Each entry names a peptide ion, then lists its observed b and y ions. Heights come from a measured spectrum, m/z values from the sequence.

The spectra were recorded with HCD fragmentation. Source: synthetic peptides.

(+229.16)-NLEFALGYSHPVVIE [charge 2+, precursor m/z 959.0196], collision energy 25
344.2131 2 b(1)
360.2129 2 y(3)
457.2972 3 b(2)
556.3341 37 y(5)
586.3398 5 b(3)
681.3562 22 b(10)++
693.3930 4 y(6)
729.8826 5 b(11)++
733.4082 2 b(4)
779.4168 56 b(12)++
780.4250 4 y(7)
804.4453 4 b(5)
828.9510 100 b(13)++
885.4930 74 b(14)++
917.5294 5 b(6)
974.5508 3 b(7)
1000.5098 3 y(9)
1137.6141 4 b(8)
1224.6462 5 b(9)
1361.7051 8 b(10)

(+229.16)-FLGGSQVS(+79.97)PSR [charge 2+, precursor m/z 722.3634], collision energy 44
175.1190 100 y(1)
262.1510 6 y(2)
359.2037 56 y(3)
377.2386 75 b(1)
490.3227 27 b(2)
547.3442 18 b(3)
604.3656 28 b(4)
691.3976 27 b(5)
819.4562 20 b(6)

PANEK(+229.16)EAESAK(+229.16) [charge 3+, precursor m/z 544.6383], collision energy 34
169.0972 35 b(2)
224.1601 1 y(2)++
283.1401 19 b(3)
367.7159 2 y(5)++
376.2757 34 y(1)
385.2239 48 b(5)++
412.1827 13 b(4)
432.2372 5 y(6)++
447.3128 39 y(2)
449.7452 53 b(6)++
485.2638 37 b(7)++
534.3448 100 y(3)
549.7851 34 b(8)++
593.3011 12 b(9)++
610.8661 38 y(7)++
628.8196 2 b(10)++
663.3875 86 y(4)
675.3875 31 y(8)++
732.4089 96 y(9)++
734.4246 51 y(5)
767.9275 65 y(10)++
769.4406 4 b(5)
863.4672 22 y(6)
969.5203 2 b(7)

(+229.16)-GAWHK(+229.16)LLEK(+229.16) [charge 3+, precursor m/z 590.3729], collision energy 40
287.1917 24 b(1)
358.2288 53 b(2)
376.2757 100 y(1)
505.3183 49 y(2)
519.8161 39 b(5)++
544.3081 52 b(3)
544.8758 22 y(5)++
576.3581 32 b(6)++
613.4053 25 y(6)++
618.4024 51 y(3)
632.9001 22 b(7)++
681.3670 35 b(4)
697.4214 16 b(8)++
706.4449 30 y(7)++
731.4865 59 y(4)
1088.7444 9 y(5)

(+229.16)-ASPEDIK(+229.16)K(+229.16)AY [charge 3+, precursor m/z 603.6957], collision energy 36
182.0812 3 y(1)
301.2073 29 b(1)
388.2393 34 b(2)
484.3207 7 y(4)++
540.8627 100 y(5)++
598.3762 17 y(6)++
600.3555 11 b(7)++
610.3762 18 y(3)
614.3347 13 b(4)
662.8975 3 y(7)++
711.4238 40 y(8)++
729.3616 72 b(5)
754.9399 34 y(9)++
842.4457 8 b(6)
967.6341 5 y(4)